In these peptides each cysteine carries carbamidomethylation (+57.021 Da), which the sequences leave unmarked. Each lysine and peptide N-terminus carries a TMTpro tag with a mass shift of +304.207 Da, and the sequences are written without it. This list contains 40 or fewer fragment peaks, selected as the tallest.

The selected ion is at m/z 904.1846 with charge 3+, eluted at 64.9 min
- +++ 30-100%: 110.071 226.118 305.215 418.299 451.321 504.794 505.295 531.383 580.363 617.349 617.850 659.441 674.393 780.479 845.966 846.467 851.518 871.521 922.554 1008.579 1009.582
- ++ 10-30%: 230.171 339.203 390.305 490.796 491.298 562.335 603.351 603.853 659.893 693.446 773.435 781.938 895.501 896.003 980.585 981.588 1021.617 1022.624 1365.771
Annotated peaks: [(451.32, "y1"), (580.36, "y2"), (693.45, "y3"), (780.48, "y4"), (851.52, "y5"), (922.55, "y6"), (1021.62, "y7"), (418.30, "b1"), (531.38, "b2"), (659.44, "b3"), (871.52, "b5"), (1008.58, "b6"), (504.79, "b6²⁺"), (617.35, "b8²⁺"), (390.31, "a1"), (980.59, "a6"), (226.12, "int QP"), (339.20, "int IQP"), (110.07, "Imm-H"), (305.22, "tag ion"), (505.30, "b6²⁺+i"), (981.59, "a6+i"), (1009.58, "b6+i"), (1022.62, "y7+i")]
Interpretation: LIQPDHPQISQQVAASLEK - near certain
Modifications: only the fixed ones
Chemical formula: C108[13C]14H202N28[15N]4O36
Mass error: +0.3 ppm
Bonds covered: 13 of 18
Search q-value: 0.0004
From protein: Probable E3 ubiquitin-protein ligase HERC4 (HERC4, Q5GLZ8)
Protein positions: 470-488
Precursor neutral mass: 2709.532 Da
Stretches of unproven order: P4-D5, P7-Q8, I9-Q12

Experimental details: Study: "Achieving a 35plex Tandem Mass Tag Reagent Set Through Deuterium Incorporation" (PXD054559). Biological source: Homo sapiens. The sample: material: cells. Protein cleavage by trypsin. These are HCD spectra.